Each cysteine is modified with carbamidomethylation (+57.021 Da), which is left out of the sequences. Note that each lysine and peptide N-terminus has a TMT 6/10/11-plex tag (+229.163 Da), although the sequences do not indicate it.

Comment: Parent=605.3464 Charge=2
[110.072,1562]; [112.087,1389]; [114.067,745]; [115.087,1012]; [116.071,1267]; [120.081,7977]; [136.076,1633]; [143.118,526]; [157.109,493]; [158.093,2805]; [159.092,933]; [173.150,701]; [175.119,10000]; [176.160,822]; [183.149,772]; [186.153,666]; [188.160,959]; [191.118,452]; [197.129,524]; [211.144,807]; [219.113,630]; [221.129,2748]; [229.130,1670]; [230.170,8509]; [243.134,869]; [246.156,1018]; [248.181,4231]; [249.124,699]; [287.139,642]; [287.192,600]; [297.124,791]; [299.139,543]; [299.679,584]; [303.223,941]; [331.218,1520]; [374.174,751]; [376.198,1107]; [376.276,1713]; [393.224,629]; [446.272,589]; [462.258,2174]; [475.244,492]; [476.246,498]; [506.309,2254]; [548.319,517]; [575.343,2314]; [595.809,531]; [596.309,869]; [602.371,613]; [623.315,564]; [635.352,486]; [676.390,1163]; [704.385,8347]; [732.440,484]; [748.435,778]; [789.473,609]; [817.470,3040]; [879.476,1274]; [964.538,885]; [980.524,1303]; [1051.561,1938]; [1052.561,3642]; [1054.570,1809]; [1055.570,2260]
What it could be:
1. TMLEIFAR, probability 99%
Formula: C52[13C]4H93N12[15N]O14S; Calculated mass: 1208.6790 Da; Explained intensity: 61%; Backbone bonds with an ion: 7 of 7; Protein: Putative ATP-dependent Clp protease proteolytic subunit-like (clpR, Q9L4P4); Position in protein: 173-180; Taxon: Synechococcus elongatus
Labelled peaks:
* 175.119 = y1
* 246.156 = y2
* 393.224 = y3
* 506.309 = y4
* 635.352 = y5
* 748.435 = y6
* 879.476 = y7
* 331.218 = b1
* 462.258 = b2
* 575.343 = b3
* 704.385 = b4
* 817.470 = b5
* 964.538 = b6
* 157.109 = y1-H2O
* 158.093 = y1-NH3
* 229.130 = y2-NH3
* 376.198 = y3-NH3
* 303.223 = a1
* 676.390 = a4
* 789.473 = a5
* 191.118 = internal-FA-CO
* 219.113 = internal-FA
* 243.134 = internal-LE
* 374.174 = internal-MLE
* 112.087 = R-NH3 immonium
* 120.081 = F immonium
* 230.170 = cleaved tag

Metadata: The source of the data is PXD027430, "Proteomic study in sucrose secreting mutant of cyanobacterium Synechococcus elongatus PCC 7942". Taxonomy: Synechococcus elongatus PCC 7942 = FACHB-805. The sample: strain: PCC 7942. The digestion used trypsin. The instrument was Q Exactive HF.